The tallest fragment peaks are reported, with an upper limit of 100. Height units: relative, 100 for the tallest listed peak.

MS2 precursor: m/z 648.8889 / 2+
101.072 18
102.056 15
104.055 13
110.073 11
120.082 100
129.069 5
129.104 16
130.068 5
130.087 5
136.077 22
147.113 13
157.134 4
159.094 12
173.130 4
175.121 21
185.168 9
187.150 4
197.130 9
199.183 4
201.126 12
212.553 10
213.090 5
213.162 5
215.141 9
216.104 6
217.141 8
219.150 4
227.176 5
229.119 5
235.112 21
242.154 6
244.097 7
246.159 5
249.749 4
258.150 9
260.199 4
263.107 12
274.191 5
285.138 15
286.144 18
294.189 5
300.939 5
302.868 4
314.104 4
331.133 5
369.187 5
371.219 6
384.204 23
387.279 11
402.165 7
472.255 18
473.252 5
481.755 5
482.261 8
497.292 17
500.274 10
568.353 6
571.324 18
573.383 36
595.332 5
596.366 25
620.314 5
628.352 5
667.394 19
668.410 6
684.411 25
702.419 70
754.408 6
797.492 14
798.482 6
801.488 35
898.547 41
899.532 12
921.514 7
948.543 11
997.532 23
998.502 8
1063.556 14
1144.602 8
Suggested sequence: GDLITLLVPEAR
Probability: 99%
Not ruled out: -
Modifications: none | Formula: C58H101N15O18 | Mass error: +14.1 ppm | Explained intensity: 22% | Bond coverage: 8 of 11 | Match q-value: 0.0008 | From protein: BAR/IMD domain-containing adapter protein 2 (BAIAP2, Q9UQB8) | Location: 399-410 | Organism: Homo sapiens | Neutral mass: 1295.763 Da | Peptide ends: one end was not made by the enzyme | Order not fixed by the main ion series: G1-L3, P9-E10
Assignments: y1 at 175.121, y2 at 246.159, y4 at 472.255, y5 at 571.324, y6 at 684.411, y7 at 797.492, y8 at 898.547, b3 at 286.144, b5 at 500.274, y6-NH3 at 667.394, b5-H2O at 482.261, a3 at 258.150, imm. E at 102.056

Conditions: The biological source of the sample is Homo sapiens. The sample: strain: HK-2; material: cells. enzyme=trypsin. How were the spectra acquired? On Q Exactive, using HCD.